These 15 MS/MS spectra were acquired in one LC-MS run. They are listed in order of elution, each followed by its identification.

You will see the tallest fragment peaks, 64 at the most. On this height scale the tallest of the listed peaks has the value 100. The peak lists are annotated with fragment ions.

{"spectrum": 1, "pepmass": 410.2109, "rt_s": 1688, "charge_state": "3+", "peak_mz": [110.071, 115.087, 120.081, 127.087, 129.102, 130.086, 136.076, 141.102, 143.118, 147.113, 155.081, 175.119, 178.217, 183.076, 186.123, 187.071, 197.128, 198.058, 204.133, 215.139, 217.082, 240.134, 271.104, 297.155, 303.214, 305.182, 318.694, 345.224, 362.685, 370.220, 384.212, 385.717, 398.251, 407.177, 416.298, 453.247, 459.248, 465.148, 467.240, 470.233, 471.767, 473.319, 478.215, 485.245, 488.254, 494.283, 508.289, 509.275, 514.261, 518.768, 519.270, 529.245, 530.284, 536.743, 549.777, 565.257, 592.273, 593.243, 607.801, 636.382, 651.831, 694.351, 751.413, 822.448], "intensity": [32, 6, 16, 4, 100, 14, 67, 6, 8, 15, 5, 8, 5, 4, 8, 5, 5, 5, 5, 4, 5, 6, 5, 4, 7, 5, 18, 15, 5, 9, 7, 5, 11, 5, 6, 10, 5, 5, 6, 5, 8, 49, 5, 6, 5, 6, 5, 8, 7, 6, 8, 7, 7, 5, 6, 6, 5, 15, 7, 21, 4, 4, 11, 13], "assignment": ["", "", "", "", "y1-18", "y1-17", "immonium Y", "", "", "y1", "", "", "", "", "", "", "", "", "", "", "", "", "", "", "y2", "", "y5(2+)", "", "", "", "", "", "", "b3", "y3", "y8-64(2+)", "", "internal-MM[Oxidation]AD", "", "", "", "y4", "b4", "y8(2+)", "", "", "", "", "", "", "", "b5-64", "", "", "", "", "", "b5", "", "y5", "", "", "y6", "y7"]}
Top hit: KMM[Oxidation]ADYGIRK
Posterior probability: 0.95
Precursor mass error: +0.4 ppm | Explained intensity: 54% | Bond coverage: 8 of 9 | Protein's organism: Homo sapiens

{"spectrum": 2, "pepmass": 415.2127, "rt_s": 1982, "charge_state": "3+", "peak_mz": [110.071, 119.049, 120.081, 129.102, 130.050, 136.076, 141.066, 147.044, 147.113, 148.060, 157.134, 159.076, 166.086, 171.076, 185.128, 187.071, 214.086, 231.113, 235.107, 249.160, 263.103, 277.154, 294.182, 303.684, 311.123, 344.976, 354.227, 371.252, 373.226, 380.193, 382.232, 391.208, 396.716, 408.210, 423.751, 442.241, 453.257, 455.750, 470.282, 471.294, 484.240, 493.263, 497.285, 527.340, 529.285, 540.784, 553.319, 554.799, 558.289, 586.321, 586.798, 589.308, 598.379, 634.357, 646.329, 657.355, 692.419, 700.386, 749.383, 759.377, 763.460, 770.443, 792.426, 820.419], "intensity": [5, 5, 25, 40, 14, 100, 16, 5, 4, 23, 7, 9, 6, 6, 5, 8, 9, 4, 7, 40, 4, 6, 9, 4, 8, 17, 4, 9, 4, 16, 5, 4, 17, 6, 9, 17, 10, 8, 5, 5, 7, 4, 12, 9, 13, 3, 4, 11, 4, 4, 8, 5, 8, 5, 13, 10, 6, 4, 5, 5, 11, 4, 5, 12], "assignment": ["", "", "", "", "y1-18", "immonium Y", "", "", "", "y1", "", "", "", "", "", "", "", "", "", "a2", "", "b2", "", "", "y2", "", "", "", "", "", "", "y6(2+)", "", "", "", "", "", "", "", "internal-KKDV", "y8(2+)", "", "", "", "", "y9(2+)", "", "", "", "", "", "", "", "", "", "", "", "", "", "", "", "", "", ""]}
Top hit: YIADKKDVYE
Posterior probability: 0.98
Precursor mass error: +2.5 ppm | Explained intensity: 31% | Bond coverage: 5 of 9 | Protein's organism: Homo sapiens

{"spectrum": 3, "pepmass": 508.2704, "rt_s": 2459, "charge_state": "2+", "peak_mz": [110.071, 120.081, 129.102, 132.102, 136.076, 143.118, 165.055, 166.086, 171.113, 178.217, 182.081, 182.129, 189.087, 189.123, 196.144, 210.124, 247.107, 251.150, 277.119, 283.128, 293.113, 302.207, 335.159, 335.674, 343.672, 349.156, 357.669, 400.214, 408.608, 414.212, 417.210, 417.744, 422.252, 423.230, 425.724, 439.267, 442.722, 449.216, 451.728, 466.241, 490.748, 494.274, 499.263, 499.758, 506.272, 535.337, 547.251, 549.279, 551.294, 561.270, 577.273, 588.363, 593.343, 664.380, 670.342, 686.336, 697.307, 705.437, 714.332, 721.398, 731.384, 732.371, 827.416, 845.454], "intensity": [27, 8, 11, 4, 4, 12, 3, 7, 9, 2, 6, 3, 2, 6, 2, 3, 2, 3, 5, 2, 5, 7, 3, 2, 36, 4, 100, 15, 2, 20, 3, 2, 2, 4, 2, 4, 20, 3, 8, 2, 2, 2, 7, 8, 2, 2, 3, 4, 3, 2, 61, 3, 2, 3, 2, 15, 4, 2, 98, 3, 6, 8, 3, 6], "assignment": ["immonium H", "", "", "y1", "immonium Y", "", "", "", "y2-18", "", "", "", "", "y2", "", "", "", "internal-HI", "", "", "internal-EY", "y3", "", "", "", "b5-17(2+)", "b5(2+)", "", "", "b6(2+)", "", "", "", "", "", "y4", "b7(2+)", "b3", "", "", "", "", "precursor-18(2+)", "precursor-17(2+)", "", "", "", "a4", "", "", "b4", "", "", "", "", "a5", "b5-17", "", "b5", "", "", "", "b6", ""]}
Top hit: REYQHIGL
Posterior probability: 0.98
Precursor mass error: +1.5 ppm | Explained intensity: 67% | Bond coverage: 5 of 7 | Protein's organism: Homo sapiens

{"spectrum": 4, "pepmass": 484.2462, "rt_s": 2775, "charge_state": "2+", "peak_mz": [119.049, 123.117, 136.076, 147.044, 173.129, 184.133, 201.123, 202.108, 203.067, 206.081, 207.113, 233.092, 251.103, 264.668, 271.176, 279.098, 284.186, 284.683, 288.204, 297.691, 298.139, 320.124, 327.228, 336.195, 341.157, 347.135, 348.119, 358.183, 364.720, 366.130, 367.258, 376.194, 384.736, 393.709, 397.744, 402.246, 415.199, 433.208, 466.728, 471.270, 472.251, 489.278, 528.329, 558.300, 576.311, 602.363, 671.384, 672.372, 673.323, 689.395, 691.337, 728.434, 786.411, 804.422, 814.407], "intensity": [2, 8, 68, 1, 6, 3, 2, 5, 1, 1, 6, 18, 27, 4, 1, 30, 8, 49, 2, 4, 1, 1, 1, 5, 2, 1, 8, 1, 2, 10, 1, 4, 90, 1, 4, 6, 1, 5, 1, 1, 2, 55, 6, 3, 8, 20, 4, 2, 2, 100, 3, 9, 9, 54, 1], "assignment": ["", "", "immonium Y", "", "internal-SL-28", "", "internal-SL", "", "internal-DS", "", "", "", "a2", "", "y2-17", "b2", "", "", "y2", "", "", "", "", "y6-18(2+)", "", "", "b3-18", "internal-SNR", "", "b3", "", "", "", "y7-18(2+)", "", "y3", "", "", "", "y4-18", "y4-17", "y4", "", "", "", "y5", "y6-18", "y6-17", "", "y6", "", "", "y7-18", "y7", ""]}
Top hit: YDSLSNRL
Posterior probability: 0.98
Precursor mass error: +0.8 ppm | Explained intensity: 62% | Bond coverage: 6 of 7 | Protein's organism: Homo sapiens

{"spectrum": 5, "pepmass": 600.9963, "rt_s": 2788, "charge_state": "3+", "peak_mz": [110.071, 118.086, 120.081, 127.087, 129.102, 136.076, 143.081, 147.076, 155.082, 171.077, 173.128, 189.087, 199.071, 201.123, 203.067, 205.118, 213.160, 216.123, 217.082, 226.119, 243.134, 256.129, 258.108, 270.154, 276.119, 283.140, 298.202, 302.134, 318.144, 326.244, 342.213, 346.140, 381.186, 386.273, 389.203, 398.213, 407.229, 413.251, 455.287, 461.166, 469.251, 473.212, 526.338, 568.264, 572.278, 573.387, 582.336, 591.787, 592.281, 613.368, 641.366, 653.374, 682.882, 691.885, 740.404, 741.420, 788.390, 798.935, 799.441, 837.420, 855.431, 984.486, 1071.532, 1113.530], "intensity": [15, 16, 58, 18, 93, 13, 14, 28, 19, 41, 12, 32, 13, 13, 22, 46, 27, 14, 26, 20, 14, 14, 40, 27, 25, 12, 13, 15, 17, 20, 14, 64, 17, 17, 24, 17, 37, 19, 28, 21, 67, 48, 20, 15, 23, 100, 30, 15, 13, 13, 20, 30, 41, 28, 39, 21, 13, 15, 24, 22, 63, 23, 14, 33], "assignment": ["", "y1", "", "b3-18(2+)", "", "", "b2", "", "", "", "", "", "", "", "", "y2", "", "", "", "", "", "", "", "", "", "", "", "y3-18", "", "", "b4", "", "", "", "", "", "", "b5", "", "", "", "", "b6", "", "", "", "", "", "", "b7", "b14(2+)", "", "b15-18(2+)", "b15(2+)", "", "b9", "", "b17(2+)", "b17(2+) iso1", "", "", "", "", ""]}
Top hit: AAKAALSAGKVSPETVDSV
Posterior probability: 0.99
Precursor mass error: +2.3 ppm | Explained intensity: 19% | Bond coverage: 10 of 18 | Protein's organism: Homo sapiens

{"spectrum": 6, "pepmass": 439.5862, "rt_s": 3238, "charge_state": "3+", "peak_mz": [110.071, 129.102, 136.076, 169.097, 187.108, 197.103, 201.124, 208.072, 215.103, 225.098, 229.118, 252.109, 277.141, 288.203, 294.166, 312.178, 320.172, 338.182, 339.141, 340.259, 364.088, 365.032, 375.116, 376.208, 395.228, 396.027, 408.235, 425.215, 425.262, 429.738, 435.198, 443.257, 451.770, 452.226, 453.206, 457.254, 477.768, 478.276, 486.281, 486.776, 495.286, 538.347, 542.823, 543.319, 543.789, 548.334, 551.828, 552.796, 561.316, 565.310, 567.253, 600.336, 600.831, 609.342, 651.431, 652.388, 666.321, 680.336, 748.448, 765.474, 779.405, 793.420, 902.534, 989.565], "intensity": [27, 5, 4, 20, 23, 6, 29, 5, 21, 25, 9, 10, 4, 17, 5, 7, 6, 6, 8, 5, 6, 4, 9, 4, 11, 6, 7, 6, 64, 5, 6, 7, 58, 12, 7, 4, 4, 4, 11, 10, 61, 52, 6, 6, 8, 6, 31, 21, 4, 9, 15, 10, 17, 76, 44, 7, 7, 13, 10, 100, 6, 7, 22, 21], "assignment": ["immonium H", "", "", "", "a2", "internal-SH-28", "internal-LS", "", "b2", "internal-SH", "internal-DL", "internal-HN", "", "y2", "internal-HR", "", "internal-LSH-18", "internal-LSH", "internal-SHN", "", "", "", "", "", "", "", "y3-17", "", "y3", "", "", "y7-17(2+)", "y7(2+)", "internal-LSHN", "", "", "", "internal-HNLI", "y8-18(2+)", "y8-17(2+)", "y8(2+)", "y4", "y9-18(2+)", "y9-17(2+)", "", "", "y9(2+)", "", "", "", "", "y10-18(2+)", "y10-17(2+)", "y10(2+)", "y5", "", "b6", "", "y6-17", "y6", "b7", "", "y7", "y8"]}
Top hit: VDLSHNLIHRL
Posterior probability: 0.99
Precursor mass error: +0.5 ppm | Explained intensity: 80% | Bond coverage: 9 of 10 | Protein's organism: Homo sapiens

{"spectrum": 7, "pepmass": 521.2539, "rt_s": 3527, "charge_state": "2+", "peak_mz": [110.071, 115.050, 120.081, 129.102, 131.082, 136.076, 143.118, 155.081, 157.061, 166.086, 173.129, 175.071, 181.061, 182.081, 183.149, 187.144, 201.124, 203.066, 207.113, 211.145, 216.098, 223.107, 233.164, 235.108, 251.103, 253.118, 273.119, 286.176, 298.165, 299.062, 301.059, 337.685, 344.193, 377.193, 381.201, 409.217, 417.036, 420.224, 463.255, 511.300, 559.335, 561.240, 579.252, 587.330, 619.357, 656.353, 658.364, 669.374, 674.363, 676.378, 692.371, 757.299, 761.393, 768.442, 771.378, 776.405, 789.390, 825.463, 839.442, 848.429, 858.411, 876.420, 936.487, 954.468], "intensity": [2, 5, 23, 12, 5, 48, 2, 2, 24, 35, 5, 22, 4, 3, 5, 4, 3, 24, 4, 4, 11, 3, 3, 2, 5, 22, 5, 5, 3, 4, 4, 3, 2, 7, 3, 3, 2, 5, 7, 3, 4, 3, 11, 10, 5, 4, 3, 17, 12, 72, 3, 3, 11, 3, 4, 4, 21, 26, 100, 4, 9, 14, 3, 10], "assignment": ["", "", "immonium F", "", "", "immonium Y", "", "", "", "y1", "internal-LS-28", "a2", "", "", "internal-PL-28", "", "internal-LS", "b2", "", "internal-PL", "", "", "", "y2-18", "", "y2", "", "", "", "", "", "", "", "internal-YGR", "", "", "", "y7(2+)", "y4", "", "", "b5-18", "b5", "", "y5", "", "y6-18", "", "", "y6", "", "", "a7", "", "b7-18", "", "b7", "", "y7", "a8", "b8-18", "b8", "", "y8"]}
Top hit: SDYGRPLSF
Posterior probability: 0.99
Precursor mass error: +0.5 ppm | Explained intensity: 69% | Bond coverage: 7 of 8 | Protein's organism: Homo sapiens

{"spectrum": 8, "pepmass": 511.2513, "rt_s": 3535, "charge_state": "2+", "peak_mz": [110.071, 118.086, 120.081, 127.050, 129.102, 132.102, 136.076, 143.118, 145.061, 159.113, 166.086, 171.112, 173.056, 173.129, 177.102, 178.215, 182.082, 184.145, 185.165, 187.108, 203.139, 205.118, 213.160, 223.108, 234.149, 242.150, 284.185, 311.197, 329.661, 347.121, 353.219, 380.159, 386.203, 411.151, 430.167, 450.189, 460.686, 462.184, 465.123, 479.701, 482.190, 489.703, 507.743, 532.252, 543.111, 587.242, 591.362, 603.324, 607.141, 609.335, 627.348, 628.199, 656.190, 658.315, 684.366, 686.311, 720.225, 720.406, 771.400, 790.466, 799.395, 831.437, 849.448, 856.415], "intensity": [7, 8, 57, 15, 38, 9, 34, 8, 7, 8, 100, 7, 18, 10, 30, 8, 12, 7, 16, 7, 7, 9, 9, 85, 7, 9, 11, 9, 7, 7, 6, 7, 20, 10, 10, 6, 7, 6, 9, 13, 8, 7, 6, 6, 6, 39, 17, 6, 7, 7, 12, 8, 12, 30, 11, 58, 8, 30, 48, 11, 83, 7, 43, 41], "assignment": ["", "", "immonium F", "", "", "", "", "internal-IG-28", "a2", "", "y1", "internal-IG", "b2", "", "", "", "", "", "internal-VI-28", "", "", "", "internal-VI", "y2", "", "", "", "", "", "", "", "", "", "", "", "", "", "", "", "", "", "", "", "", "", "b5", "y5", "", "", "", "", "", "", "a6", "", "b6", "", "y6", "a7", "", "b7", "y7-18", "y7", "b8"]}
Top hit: GDEERVIGF
Posterior probability: 0.99
Precursor mass error: +0.4 ppm | Explained intensity: 60% | Bond coverage: 7 of 8 | Protein's organism: Homo sapiens

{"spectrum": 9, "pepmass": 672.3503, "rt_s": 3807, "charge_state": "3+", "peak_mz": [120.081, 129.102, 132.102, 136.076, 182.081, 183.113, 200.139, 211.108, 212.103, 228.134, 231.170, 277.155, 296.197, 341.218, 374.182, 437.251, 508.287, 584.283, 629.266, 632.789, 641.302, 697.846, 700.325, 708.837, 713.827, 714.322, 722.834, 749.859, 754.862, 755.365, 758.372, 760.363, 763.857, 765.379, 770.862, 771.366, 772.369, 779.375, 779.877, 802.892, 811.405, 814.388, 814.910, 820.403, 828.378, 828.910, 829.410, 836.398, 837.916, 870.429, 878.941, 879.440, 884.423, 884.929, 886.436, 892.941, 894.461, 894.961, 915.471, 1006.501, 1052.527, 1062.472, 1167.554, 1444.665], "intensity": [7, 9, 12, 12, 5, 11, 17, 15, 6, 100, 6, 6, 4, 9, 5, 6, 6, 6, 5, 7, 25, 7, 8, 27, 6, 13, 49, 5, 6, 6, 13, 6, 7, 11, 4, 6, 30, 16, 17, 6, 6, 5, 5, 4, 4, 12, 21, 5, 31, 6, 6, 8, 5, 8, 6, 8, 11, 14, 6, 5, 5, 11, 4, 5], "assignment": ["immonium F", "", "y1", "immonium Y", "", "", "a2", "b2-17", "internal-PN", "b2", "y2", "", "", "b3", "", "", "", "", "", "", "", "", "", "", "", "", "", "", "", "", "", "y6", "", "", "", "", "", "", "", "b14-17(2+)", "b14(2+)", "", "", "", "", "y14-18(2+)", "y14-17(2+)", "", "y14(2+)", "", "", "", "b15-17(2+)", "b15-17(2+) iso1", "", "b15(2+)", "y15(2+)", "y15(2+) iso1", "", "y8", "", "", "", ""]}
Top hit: INLPNNNTKFVHDNYVI
Posterior probability: 0.90
Precursor mass error: +0.9 ppm | Explained intensity: 44% | Bond coverage: 7 of 16 | Protein's organism: Homo sapiens

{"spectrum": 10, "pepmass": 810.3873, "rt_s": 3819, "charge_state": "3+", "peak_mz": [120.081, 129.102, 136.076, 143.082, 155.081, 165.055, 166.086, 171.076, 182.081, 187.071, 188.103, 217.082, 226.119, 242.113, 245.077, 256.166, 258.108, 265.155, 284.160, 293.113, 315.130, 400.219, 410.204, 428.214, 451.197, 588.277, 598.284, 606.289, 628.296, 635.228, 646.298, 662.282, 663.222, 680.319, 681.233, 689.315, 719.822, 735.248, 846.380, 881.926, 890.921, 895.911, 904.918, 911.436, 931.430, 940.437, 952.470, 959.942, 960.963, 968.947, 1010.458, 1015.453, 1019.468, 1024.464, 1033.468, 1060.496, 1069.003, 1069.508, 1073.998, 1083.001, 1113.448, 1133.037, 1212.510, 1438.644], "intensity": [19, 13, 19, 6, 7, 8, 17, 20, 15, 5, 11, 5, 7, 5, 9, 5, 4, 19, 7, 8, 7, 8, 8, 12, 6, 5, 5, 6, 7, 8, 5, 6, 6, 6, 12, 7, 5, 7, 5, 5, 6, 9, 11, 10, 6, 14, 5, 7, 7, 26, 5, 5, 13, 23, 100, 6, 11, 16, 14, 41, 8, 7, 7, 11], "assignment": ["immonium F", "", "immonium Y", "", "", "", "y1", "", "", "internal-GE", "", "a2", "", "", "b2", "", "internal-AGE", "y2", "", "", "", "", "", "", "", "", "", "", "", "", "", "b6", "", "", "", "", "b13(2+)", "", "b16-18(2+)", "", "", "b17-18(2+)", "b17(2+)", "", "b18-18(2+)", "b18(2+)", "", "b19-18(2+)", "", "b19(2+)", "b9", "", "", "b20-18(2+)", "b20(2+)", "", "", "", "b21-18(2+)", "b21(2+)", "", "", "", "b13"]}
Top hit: EDGTKMKGYSFGHPSSVAGEVVF
Posterior probability: 0.90
Precursor mass error: +1.3 ppm | Explained intensity: 54% | Bond coverage: 10 of 22 | Protein's organism: Homo sapiens

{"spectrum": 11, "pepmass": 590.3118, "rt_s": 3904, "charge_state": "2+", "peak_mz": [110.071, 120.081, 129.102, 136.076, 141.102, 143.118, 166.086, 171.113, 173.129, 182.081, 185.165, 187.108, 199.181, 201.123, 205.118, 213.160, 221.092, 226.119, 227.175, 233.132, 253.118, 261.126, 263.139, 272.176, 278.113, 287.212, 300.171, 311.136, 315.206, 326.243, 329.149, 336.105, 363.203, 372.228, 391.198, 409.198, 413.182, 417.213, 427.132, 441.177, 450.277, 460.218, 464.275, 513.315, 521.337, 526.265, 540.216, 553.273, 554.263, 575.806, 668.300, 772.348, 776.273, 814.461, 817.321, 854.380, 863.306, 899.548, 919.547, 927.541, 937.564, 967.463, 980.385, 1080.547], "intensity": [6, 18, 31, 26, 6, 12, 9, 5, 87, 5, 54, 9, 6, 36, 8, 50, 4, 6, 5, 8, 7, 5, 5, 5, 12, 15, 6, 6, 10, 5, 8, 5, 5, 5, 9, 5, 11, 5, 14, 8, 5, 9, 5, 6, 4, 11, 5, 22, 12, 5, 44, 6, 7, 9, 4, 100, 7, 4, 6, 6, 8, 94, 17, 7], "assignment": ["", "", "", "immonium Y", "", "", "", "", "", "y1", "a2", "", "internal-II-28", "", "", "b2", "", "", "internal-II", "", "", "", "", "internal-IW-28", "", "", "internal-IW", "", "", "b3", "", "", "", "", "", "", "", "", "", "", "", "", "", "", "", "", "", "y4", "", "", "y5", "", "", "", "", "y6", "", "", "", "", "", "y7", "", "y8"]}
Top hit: VIIWDTNRY
Posterior probability: 0.99
Precursor mass error: +0.5 ppm | Explained intensity: 45% | Bond coverage: 6 of 8 | Protein's organism: Homo sapiens

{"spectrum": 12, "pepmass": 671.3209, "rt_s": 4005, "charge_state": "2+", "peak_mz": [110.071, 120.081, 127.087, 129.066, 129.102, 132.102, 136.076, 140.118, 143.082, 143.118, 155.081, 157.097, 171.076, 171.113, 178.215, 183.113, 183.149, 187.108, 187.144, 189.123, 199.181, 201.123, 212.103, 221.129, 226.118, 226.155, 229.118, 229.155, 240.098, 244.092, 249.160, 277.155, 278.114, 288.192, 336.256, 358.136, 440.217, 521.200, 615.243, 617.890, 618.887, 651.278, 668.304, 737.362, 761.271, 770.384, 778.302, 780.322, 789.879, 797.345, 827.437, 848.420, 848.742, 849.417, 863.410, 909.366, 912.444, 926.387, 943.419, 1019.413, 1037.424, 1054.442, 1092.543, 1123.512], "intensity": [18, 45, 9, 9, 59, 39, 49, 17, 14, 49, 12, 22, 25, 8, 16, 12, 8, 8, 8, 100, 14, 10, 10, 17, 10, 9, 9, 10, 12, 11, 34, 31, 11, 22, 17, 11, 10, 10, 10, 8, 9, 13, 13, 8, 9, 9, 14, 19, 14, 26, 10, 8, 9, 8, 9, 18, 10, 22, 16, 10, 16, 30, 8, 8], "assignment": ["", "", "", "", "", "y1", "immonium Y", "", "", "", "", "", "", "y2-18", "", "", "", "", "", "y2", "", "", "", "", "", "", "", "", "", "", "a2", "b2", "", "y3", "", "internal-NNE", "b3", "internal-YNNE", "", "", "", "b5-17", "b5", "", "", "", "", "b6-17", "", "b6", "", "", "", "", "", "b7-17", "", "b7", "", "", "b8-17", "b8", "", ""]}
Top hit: YLYNNEEQVGL
Posterior probability: 0.99
Precursor mass error: +1.8 ppm | Explained intensity: 42% | Bond coverage: 8 of 10 | Protein's organism: Homo sapiens

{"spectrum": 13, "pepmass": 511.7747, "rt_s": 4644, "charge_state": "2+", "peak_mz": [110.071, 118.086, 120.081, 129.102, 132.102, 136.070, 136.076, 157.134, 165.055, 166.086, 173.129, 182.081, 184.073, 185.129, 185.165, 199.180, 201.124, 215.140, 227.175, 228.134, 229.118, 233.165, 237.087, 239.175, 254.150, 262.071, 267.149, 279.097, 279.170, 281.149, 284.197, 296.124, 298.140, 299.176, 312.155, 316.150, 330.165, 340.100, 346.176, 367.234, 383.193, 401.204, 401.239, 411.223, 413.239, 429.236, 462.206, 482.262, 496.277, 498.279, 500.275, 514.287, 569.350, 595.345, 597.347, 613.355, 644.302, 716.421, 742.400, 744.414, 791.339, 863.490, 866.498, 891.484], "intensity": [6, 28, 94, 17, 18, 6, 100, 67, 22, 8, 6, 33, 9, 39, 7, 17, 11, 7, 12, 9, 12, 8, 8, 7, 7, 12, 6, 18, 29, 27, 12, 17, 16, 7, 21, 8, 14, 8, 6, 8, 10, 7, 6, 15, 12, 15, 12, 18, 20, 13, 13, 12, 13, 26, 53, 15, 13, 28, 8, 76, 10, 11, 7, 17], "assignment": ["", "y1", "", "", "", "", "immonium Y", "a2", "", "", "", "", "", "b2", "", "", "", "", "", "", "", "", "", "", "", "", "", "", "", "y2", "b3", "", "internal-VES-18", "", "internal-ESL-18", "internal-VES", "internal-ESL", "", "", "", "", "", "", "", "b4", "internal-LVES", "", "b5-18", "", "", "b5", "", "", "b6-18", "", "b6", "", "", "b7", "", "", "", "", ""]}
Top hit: ALVESLEYV
Posterior probability: 0.99
Precursor mass error: +1.6 ppm | Explained intensity: 37% | Bond coverage: 7 of 8 | Protein's organism: Homo sapiens

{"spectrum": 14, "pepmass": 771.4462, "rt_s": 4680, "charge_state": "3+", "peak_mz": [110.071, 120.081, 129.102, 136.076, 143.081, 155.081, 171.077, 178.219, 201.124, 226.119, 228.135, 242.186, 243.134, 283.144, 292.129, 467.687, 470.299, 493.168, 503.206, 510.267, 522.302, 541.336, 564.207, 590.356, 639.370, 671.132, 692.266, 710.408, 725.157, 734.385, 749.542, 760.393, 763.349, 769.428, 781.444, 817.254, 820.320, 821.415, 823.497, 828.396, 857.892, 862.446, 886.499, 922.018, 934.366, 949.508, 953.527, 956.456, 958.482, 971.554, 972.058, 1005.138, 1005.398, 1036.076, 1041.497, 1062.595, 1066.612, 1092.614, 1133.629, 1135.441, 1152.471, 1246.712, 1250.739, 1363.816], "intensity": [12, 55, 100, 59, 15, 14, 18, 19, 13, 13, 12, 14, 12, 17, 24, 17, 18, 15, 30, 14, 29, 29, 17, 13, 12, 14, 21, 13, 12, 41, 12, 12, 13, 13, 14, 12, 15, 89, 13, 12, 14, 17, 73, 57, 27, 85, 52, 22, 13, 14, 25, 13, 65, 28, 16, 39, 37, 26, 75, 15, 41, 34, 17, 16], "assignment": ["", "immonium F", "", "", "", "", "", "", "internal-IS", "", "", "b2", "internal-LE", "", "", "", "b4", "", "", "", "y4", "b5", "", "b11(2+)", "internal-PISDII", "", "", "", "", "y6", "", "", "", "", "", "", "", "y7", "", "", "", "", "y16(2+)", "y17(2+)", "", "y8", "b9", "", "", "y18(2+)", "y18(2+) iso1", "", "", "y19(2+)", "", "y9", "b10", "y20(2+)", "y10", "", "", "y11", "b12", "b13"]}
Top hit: KLEVAPISDIIAIKSPDTFVR
Posterior probability: 0.99
Precursor mass error: +0.7 ppm | Explained intensity: 52% | Bond coverage: 13 of 20 | Protein's organism: Homo sapiens

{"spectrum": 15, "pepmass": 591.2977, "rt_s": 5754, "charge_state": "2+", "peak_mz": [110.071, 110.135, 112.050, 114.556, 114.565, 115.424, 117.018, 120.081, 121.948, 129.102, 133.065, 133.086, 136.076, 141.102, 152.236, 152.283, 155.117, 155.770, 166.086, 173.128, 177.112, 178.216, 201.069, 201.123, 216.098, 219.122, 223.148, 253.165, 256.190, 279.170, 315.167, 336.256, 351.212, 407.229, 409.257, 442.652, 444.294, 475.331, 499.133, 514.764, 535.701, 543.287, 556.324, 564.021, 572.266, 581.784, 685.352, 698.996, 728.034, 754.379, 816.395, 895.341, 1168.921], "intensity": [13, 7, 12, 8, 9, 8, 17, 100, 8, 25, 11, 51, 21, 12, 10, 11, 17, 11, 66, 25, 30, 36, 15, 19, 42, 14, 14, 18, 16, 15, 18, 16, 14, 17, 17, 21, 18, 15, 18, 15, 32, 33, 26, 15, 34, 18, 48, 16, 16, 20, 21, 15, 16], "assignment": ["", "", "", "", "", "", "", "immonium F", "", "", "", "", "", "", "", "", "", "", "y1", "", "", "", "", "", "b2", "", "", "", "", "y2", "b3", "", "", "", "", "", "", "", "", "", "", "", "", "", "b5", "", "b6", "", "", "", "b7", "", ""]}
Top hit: SQVQEIMSIF
Posterior probability: 0.99
Precursor mass error: +0.9 ppm | Explained intensity: 30% | Bond coverage: 7 of 9 | Protein's organism: Homo sapiens

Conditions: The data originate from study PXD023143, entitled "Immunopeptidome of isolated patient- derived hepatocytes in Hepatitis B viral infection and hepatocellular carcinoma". Sample organism: Homo sapiens. Recorded for this sample: extract: HLA-I bound peptides (immunoprecipitation). The peptides went into the measurement without being digested by a protease. Data were collected with HCD fragmentation on Orbitrap Fusion Lumos.